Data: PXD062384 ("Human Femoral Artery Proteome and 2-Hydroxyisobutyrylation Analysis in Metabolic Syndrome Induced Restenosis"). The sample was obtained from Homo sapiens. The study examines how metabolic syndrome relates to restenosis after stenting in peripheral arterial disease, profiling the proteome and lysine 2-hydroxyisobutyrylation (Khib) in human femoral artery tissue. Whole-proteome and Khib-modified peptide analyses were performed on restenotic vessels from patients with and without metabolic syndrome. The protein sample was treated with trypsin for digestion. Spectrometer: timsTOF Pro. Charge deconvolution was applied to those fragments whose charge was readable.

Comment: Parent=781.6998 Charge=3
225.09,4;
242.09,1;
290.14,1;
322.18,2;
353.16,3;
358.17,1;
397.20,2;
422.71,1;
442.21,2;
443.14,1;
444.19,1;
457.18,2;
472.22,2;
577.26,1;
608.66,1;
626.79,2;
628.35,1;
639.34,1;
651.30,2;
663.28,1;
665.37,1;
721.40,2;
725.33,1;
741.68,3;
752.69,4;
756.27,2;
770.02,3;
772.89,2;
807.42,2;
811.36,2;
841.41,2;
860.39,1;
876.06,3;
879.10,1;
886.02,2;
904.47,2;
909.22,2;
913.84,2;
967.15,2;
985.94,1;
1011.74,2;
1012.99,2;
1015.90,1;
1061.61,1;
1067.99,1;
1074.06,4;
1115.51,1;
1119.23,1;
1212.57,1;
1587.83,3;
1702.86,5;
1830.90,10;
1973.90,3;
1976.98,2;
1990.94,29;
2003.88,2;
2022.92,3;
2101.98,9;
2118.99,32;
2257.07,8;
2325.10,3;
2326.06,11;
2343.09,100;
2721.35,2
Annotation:
| m/z | ion |
|---|---|
| 2343.09 | precursor+ |
| 2118.99 | y16+ |
| 1990.94 | y15+ |
| 1830.90 | y14+ |
| 2101.98 | y16-NH3+ |
| 1702.86 | y13+ |
| 752.69 | y17+++ |
| 225.09 | b2+ |
| 353.16 | b3+ |
| 1587.83 | y12+ |
| 1973.90 | y15-NH3+ |
| 756.27 | b6+ |
| 2003.88 | b16-H2O+ |
| 322.18 | y2+ |
| 1115.51 | b9+ |
Plausible peptides:
1. SHQC[Carbamidomethyl]QDFIVYLRDETEFR	0.90
Mods: carbamidomethylation on C4 | Chemical formula: C102H151N29O33S | Calculated monoisotopic mass: 2342.0750 Da | Precursor error: +1.1 ppm | Explained intensity: 67% | Bonds covered: 8 of 17 | Protein's organism: Homo sapiens | Residues the ladder does not order: F7-V9, Y10-E16, F17-R18